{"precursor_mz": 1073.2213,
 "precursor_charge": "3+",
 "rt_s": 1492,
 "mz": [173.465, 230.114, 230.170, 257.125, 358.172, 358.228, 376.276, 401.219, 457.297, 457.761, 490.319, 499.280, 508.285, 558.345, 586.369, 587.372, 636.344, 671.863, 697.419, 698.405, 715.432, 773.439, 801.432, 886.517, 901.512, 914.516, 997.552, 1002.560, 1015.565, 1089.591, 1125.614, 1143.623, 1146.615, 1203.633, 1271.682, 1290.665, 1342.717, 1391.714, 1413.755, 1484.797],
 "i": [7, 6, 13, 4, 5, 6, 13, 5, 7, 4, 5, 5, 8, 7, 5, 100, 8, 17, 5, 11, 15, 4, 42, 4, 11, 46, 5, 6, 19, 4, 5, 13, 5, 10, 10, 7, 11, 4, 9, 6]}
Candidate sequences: {"[TMT6plex]-QVTNEITQQAAAGPSTTSGGSTWQPNK[TMT6plex]": "99%"}
Modified residues: a TMT 6/10/11-plex tag on the N-terminus and a TMT 6/10/11-plex tag on K27 | Molecular formula: C131[13C]8H223N37[15N]2O48 | Theoretical neutral mass: 3216.6417 Da | Bonds covered: 22 of 26 | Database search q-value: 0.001 | From protein: Kinase (CTHT_0035620, G0S6Z8) | Position in protein: 81-107 | Protein's organism: Chaetomium thermophilum | Observed mass: 3216.642 Da
Assignments:
- y3, 587.372
- b6, 914.516
- b5, 801.432
- b7, 1015.565
- y4, 715.432
- b8, 1143.623
- whole tag, 230.170
- y1, 376.276
- b10, 1342.717
- y5, 901.512
- y4-17, 698.405
- y9, 1203.633
- b9, 1271.682
- b11, 1413.755
- b2, 457.297
- b3, 558.345
- y10, 1290.665
- y6, 1002.560
- internal-TQ, 230.114
- b1, 358.228
- b12, 1484.797
- y4-18, 697.419
- b7-18, 997.552
- y8, 1146.615
- internal-TQQ, 358.172
- b8-18, 1125.614
- y2, 490.319
- internal-QQ, 257.125
- y11, 1391.714
- y7, 1089.591
- a6, 886.517
- a5, 773.439

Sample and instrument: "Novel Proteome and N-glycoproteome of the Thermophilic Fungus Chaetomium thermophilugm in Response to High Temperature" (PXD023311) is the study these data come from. The origin of the sample is Thermochaetoides thermophila. Cleaved with trypsin. The mass spectrometer used was Q Exactive Plus, with HCD as the fragmentation method.